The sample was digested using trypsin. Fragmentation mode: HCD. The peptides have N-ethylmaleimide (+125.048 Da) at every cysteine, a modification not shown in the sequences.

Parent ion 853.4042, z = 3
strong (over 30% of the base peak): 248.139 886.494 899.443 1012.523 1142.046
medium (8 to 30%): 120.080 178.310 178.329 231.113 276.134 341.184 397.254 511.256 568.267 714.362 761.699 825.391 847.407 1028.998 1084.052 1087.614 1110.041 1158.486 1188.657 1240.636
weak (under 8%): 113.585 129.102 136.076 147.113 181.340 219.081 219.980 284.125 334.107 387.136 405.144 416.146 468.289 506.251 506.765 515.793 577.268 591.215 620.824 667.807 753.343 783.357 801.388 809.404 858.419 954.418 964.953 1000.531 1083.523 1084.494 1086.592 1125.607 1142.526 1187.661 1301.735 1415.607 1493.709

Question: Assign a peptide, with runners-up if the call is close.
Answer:
- QFPEGANVEQAM[+15.9949]DILGQMDAHIK (prob. 99%)

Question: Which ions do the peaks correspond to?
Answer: 1142.05 -> y21^2 | 899.44 -> y8 | 248.14 -> a2 | 1012.52 -> y9 | 761.70 -> y21^3 | 1110.04 -> y21-64^2 | 847.41 -> precursor-18^3 | 1029.00 -> y19^2 | 825.39 -> b8-18 | 276.13 -> b2 | 714.36 -> y6 | 120.08 -> imm(F) | 1240.64 -> y11 | 397.25 -> y3 | 1125.61 -> y10 | 964.95 -> y17^2 | 1084.49 -> y20-18^2 | 468.29 -> y4 | 1415.61 -> b13-18 | 954.42 -> b9-18 | 506.77 -> y9^2 | 284.13 -> PEG internal | 620.82 -> y11^2 | 219.08 -> AM[+15.9949] internal | 334.11 -> AM[+15.9949]D internal | 858.42 -> y15^2 | 147.11 -> y1 | 129.10 -> y1-18